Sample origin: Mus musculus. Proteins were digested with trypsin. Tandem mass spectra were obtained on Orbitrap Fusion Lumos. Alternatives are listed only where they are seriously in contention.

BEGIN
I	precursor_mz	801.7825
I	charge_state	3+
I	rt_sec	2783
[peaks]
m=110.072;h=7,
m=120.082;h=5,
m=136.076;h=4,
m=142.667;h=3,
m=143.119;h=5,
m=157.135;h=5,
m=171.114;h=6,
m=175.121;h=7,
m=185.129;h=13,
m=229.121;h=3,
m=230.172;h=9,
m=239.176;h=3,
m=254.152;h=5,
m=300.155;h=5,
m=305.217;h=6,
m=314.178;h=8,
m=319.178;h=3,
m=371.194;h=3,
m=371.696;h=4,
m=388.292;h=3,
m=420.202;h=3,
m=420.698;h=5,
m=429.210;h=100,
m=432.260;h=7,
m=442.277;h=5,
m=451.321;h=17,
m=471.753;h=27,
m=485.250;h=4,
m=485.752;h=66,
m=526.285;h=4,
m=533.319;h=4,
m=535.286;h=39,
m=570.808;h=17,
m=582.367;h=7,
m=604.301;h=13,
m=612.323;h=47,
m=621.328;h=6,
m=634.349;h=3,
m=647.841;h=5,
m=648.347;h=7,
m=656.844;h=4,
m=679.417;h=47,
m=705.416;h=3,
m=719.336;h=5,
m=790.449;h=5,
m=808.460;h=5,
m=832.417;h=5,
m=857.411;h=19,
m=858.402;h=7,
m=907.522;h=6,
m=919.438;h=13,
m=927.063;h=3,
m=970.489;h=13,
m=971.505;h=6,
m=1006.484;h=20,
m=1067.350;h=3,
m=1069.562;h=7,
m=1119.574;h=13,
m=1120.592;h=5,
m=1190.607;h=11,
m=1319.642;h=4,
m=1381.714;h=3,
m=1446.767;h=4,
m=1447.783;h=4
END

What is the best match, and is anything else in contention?
* (+304.21)-HNADDIVATALAVEPMK(+304.21): 99%

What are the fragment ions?
110.072 imm(H); 143.119 int VA-CO; 157.135 int AL-CO; 171.114 int VA; 185.129 int AL; 229.121 int DI; 300.155 int AVE; 305.217 tag ion; 314.178 b3^2+; 371.696 b4^2+; 420.202 b5-H2O^2+; 420.698 b5-NH3^2+; 429.210 b5^2+; 442.277 b1; 451.321 y1; 485.752 b6^2+; 526.285 b7-H2O^2+; 535.286 b7^2+; 570.808 b8^2+; 582.367 y2; 612.323 b9-H2O^2+; 621.328 b9^2+; 647.841 b10-H2O^2+; 648.347 b10-H2O^2+ M+1; 656.844 b10^2+; 679.417 y3; 790.449 y4-H2O; 808.460 y4; 857.411 b5; 907.522 y5; 970.489 b6; 1069.562 b7

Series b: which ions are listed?
b1, b3, b4, b5, b6, b7, b8, b9 and b10.

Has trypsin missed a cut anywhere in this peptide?
No site was missed.

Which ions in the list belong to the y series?
y1, y2, y3, y4 and y5.